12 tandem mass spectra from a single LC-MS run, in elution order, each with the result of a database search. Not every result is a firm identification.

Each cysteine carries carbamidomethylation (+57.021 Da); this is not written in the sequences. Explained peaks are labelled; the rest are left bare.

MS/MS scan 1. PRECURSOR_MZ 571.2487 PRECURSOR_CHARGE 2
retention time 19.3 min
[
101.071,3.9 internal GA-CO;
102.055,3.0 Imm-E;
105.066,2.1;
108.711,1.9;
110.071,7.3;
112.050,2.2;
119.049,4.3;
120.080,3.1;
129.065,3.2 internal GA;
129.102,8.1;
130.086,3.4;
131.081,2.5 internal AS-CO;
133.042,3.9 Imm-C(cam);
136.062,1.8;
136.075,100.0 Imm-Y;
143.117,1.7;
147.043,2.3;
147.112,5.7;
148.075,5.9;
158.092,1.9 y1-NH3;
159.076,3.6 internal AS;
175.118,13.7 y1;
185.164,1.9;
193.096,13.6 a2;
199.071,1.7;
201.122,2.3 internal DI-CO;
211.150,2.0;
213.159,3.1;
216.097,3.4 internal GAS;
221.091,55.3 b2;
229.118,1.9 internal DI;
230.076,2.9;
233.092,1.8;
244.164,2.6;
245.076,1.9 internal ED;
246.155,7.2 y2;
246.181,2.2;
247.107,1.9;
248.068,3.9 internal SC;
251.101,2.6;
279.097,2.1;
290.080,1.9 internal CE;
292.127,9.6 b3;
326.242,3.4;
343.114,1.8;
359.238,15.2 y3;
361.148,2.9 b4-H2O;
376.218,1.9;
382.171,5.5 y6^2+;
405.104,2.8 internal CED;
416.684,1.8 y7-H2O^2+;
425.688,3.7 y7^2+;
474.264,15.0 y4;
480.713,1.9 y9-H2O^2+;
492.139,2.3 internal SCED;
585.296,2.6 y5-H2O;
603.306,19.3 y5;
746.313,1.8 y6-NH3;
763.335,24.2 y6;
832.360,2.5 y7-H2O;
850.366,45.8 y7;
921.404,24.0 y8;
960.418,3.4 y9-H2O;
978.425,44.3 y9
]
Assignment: YGASCEDIAR (0.99)
Chemical formula: C46H72N14O18S

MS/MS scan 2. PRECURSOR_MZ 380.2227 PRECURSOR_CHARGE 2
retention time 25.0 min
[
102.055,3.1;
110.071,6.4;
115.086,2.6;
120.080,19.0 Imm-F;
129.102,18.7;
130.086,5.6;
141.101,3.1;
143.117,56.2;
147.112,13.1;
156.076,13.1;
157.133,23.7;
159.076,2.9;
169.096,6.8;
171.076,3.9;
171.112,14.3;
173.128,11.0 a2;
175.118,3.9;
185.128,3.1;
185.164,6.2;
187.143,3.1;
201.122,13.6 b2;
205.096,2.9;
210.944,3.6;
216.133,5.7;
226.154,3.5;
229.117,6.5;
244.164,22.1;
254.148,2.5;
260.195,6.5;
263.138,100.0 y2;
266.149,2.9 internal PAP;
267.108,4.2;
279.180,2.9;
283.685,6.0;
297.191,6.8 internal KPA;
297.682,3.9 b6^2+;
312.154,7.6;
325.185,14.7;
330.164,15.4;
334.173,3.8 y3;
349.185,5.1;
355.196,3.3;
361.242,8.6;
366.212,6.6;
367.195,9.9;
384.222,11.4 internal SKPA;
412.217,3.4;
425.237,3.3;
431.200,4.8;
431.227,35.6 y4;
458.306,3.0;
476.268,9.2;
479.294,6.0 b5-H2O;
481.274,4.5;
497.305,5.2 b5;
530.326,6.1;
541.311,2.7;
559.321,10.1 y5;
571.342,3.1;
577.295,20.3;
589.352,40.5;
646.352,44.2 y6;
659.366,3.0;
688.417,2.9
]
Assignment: ISKPAPF (0.99)
Chemical formula: C37H58N8O9

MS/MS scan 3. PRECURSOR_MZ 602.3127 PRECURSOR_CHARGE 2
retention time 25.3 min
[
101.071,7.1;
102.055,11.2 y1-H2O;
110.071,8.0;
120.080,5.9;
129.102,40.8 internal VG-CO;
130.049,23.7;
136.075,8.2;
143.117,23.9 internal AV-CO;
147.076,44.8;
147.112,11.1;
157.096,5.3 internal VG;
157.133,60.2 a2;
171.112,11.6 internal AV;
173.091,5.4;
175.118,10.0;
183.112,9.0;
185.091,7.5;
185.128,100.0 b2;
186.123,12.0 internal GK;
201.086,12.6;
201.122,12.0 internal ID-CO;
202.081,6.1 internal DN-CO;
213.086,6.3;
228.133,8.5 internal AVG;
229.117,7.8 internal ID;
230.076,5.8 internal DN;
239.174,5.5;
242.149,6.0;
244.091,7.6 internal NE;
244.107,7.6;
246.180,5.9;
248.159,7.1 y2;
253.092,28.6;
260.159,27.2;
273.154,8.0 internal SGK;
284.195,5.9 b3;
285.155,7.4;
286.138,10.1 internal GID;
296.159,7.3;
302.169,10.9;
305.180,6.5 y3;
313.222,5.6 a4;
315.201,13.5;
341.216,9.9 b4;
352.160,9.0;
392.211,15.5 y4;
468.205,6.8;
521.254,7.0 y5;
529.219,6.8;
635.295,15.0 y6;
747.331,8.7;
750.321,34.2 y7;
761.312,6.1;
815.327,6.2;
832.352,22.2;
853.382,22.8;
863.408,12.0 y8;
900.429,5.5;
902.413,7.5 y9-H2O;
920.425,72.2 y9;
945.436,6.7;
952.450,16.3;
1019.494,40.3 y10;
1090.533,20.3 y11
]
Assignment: IAVGIDNESGKT (0.99)
Chemical formula: C50H86N14O20

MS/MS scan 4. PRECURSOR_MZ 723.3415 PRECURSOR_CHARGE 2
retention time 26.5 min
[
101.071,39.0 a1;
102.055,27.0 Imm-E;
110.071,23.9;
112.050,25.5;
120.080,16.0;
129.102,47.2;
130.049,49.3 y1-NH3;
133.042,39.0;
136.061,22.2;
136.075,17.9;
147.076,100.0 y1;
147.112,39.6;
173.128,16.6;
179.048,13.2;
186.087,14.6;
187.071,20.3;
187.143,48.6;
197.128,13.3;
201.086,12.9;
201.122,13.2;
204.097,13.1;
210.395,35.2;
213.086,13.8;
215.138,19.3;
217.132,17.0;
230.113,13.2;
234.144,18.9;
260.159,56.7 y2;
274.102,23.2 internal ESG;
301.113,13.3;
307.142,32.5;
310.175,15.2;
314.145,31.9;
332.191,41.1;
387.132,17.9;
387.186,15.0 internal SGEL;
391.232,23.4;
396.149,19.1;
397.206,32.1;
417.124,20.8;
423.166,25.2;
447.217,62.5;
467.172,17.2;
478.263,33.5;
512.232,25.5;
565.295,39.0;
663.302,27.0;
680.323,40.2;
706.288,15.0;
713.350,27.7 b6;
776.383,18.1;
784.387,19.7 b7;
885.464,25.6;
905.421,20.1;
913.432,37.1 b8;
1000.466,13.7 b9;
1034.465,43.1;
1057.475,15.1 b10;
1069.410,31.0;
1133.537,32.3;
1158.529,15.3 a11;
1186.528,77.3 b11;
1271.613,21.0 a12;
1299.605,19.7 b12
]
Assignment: QRDEALAESGELQ (0.99)
Chemical formula: C58H96N18O25

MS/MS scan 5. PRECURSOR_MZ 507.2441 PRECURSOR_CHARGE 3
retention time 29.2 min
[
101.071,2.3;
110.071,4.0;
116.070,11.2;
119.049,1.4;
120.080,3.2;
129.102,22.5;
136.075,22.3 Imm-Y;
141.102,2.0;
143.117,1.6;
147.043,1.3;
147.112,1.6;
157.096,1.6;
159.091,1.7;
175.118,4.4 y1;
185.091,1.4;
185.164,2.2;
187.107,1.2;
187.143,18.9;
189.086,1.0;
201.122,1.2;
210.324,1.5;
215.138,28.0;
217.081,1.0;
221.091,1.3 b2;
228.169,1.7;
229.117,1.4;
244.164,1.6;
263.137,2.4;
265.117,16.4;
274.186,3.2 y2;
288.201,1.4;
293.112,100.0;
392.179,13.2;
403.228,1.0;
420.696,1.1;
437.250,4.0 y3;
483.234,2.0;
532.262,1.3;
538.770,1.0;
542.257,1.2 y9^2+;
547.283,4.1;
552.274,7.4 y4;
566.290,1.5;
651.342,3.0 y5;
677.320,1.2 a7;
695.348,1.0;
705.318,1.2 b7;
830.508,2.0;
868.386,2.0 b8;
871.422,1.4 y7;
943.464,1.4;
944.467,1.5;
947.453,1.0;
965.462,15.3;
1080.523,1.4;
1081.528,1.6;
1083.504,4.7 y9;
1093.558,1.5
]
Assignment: YGSKPDGYVDYVR picked at isotope +1 (0.99)
Chemical formula: C69H99N17O22

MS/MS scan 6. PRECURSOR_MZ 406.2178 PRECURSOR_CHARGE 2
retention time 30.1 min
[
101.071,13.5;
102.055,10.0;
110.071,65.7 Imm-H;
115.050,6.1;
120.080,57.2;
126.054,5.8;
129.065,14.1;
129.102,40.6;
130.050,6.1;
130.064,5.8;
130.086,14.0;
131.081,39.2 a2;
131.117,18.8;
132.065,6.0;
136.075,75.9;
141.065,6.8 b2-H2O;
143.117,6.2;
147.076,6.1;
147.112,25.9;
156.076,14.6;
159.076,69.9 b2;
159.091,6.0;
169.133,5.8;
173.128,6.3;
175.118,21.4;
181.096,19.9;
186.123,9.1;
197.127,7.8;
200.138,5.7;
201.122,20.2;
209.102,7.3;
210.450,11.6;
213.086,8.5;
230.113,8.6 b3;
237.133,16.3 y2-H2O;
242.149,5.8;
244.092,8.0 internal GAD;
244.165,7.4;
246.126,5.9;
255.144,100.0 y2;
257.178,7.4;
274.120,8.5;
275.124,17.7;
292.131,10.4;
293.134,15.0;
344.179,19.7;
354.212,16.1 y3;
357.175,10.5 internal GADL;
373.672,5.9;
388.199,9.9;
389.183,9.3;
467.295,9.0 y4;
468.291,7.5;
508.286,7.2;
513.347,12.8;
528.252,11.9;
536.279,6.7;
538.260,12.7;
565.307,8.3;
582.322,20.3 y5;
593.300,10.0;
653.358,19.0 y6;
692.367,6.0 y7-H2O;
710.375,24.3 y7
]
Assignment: TGADLVHV (0.99)
Chemical formula: C35H58N10O12

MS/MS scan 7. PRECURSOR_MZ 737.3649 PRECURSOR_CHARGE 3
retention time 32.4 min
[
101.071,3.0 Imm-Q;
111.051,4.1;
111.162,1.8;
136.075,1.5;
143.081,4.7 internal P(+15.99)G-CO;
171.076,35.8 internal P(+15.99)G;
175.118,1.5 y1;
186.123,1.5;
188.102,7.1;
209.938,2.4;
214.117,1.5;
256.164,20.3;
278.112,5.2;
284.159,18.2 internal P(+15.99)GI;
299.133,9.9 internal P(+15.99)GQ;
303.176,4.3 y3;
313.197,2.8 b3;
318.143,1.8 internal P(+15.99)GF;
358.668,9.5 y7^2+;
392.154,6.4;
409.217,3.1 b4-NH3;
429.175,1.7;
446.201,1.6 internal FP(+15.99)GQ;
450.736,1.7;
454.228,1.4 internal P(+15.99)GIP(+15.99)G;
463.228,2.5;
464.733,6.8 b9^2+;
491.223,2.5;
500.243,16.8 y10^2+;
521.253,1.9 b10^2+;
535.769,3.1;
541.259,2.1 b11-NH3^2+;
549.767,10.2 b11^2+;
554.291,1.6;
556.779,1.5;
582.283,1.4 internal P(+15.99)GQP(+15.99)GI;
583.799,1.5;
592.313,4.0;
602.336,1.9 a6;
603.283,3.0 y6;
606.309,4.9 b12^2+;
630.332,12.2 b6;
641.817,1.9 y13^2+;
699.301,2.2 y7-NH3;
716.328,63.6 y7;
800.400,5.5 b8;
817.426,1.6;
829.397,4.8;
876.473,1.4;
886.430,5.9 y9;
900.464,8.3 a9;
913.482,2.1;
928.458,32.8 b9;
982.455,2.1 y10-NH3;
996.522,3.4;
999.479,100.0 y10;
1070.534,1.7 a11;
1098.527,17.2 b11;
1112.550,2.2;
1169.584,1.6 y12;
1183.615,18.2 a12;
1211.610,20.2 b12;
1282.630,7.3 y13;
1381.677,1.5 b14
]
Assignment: VGRP(+15.99)GFP(+15.99)GQP(+15.99)GIP(+15.99)GIP(+15.99)GNEGAR (0.70)

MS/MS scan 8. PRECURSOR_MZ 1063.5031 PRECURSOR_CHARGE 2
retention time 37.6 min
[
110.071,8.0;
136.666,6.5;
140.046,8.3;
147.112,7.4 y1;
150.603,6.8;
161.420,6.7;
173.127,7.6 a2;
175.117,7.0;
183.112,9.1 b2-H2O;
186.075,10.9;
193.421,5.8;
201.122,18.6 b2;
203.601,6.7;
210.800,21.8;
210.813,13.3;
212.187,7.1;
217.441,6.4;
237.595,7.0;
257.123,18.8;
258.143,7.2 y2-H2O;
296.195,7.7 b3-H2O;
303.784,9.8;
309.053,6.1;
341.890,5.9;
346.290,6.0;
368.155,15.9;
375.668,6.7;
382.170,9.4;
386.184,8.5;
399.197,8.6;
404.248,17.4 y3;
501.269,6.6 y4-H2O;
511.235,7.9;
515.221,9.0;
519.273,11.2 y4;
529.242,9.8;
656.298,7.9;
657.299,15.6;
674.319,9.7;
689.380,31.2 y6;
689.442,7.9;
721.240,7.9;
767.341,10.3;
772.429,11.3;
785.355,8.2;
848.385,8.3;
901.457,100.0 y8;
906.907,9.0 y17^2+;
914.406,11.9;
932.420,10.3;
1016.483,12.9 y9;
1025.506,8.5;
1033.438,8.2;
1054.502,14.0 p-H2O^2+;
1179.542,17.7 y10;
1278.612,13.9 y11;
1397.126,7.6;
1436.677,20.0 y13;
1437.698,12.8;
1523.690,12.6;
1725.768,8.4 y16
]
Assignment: VTLSDSSGTVYDPDGIDKEK (0.99)
Chemical formula: C90H144N22O37

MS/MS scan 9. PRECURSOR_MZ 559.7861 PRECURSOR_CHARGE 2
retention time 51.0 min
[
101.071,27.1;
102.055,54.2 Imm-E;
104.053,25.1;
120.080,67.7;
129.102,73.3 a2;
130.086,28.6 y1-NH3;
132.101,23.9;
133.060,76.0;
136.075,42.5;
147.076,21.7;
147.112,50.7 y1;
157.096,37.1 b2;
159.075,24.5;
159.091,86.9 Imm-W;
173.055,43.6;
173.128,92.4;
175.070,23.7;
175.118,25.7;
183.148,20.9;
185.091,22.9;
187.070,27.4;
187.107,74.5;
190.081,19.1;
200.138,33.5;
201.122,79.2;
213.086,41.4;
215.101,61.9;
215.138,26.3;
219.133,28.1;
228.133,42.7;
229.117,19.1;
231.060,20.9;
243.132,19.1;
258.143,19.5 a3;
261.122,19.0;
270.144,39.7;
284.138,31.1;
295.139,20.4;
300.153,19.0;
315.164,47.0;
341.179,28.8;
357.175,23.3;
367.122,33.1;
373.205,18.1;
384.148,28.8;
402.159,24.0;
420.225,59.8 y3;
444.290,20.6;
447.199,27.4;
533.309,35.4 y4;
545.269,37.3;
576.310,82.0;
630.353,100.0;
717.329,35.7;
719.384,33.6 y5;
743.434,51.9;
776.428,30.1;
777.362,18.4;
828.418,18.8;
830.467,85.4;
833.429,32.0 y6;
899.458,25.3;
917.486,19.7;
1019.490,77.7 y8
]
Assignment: VGENWLCLK (0.99)
Chemical formula: C50H79N13O14S

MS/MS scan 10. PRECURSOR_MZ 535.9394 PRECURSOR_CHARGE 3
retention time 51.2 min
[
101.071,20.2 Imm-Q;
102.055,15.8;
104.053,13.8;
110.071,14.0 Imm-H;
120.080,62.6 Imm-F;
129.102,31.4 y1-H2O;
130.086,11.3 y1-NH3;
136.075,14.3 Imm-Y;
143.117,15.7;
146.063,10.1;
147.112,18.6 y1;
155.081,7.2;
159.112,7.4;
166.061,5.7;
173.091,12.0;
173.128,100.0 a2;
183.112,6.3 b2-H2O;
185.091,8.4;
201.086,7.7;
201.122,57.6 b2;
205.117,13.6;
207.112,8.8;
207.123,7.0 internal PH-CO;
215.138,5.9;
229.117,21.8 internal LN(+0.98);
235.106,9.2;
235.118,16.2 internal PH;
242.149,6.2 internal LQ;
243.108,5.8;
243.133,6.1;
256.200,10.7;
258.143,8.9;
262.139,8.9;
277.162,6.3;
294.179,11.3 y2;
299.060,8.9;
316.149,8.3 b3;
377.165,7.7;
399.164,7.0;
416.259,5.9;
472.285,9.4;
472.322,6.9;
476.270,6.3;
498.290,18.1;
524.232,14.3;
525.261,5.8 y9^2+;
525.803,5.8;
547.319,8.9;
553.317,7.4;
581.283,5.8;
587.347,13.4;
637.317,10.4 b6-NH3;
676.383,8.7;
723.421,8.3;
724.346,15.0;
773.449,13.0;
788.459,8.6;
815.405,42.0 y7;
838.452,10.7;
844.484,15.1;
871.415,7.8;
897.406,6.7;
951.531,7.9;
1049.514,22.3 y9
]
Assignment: SLN(+0.98)LQPHPYGGFFK (0.55)

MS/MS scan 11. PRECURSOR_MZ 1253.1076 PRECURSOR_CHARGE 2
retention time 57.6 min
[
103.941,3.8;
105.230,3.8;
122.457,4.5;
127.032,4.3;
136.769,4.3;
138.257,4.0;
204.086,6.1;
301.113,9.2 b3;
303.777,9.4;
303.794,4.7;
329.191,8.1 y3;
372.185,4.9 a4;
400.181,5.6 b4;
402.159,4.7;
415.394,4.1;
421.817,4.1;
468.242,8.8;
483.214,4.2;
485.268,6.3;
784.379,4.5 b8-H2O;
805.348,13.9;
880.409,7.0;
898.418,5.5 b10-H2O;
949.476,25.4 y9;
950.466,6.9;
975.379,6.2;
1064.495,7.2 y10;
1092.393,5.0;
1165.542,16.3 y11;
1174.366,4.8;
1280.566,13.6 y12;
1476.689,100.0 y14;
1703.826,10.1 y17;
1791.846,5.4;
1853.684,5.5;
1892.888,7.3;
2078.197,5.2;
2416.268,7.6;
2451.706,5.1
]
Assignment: GQDVLTTSGGIPVDTN(+0.98)TSTMTVGPR (0.90)
Chemical formula: C103H173N29O41S

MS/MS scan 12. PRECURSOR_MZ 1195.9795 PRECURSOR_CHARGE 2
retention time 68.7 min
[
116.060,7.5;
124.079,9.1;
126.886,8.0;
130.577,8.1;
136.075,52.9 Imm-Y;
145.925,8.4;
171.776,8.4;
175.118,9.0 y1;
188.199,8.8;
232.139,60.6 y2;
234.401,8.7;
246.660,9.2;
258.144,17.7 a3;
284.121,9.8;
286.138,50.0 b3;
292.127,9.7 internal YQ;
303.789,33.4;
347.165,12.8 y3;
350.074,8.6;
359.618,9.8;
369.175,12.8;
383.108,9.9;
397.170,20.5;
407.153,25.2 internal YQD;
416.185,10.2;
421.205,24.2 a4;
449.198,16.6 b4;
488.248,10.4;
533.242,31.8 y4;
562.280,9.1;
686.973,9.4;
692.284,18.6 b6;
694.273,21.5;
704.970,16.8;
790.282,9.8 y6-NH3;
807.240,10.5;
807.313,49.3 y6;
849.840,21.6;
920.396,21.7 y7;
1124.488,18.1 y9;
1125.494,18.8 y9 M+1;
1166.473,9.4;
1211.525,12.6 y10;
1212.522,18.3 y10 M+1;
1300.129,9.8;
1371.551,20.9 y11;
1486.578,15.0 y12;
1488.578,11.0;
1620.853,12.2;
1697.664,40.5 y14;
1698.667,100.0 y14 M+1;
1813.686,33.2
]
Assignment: N(+0.98)GLYQDPNDCSGFINCWDGR picked at isotope +2 (0.90)
Chemical formula: C100H141N29O36S2

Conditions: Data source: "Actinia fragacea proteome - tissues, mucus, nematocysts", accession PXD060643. Sample organism: Actinia fragacea. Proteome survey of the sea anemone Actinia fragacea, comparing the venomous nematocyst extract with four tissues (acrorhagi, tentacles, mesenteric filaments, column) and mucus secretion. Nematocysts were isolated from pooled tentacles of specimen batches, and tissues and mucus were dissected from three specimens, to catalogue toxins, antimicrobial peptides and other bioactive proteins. Experimental condition: extract: SDT buffer protein extract, trypsin digest. Digested with trypsin. Instrument used: Q Exactive HF. Fragmentation used: HCD.